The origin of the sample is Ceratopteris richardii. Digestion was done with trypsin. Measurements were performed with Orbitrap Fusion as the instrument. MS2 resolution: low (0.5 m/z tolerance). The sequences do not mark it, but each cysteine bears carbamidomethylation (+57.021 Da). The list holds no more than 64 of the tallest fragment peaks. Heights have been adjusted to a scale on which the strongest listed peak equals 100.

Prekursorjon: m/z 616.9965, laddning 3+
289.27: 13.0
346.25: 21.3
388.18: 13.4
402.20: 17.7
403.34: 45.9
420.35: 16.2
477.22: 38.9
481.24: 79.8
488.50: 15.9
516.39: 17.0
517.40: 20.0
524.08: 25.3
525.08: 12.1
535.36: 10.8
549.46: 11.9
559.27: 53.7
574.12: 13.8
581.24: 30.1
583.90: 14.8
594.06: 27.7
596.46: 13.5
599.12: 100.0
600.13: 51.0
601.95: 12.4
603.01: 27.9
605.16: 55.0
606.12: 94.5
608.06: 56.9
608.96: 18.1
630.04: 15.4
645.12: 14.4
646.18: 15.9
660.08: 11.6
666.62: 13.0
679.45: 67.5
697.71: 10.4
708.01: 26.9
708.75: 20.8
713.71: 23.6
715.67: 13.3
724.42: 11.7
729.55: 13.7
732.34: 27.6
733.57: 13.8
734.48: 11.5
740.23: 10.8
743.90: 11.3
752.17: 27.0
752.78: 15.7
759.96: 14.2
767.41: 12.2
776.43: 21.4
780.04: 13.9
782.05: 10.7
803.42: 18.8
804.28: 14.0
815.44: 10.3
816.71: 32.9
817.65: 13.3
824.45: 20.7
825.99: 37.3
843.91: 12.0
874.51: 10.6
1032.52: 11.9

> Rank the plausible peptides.
#1 TTLTAALTMAAASEIGGAAK (99%)

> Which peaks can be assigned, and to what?
289.27 y3, 346.25 y4, 403.34 y5, 488.50 b10^2 or b5, 516.39 y6, 524.08 b11^2, 559.27 b6 or b12^2, 603.01 b13^2, 646.18 y14^2, 732.34 y8, 767.41 y17^2, 803.42 y9, 816.71 b18^2, 874.51 y10 or y19^2

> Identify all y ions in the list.
y3, y4, y5, y6, y8, y9, y14 and y17.